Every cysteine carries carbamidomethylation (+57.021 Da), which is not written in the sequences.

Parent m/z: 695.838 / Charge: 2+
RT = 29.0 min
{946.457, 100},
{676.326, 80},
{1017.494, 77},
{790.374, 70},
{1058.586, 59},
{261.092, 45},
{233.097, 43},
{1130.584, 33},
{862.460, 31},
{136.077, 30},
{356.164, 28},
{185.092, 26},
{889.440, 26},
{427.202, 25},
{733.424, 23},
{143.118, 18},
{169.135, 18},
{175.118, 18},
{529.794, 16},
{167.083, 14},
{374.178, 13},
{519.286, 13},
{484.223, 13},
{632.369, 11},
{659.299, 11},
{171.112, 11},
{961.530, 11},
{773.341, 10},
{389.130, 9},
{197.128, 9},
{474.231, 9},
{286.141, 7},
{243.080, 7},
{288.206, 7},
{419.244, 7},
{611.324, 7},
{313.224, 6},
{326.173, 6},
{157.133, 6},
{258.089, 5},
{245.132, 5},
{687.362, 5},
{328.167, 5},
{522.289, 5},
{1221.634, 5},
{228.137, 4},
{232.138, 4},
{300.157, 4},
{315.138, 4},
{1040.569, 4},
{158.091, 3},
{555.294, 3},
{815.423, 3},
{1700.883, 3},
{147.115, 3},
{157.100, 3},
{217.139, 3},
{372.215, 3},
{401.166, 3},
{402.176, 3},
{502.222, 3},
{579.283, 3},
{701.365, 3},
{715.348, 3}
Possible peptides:
#1 EMLAGVNPCMIR (near certain)
Mods: only the fixed ones | Calculated monoisotopic mass: 1389.6567 Da | Matched intensity: 62% | Bond coverage: 10 of 11 | From protein: Lipoxygenase (LOC101491605, A0A3Q7YAD4) | Residues: 371-382 | Species: Cicer arietinum | Order taken from the database: E1-M2
Fragment annotation: 946.457 (y_8); 676.326 (y_5); 1017.494 (y_9); 790.374 (y_6); 261.092 (b_2); 233.097 (a_2); 1130.584 (y_10); 356.164 (b_3-H2O); 889.440 (y_7); 427.202 (b_4-H2O); 175.118 (y_1); 374.178 (b_3); 484.223 (b_5-H2O); 659.299 (y_5-NH3); 773.341 (y_6-NH3); 389.130 (internal PCM); 243.080 (b_2-H2O); 288.206 (y_2); 419.244 (y_3); 258.089 (internal PC); 245.132 (internal ML); 228.137 (internal AGV); 158.091 (y_1-NH3); 217.139 (internal ML-CO); 579.283 (y_4); 715.348 (b_7)
Likely interfering peptide: GLYPVETISTVGR [z=2] - 171.112 (b_2); 519.286 (y_5); 733.424 (y_7); 862.460 (y_8); 961.530 (y_9); 1058.586 (y_10)

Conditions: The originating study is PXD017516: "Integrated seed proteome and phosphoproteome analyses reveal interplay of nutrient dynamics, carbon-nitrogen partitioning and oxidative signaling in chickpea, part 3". In terms of species, the sample is from Cicer arietinum. The digesting enzyme was trypsin. Note that the instrument was TripleTOF 6600.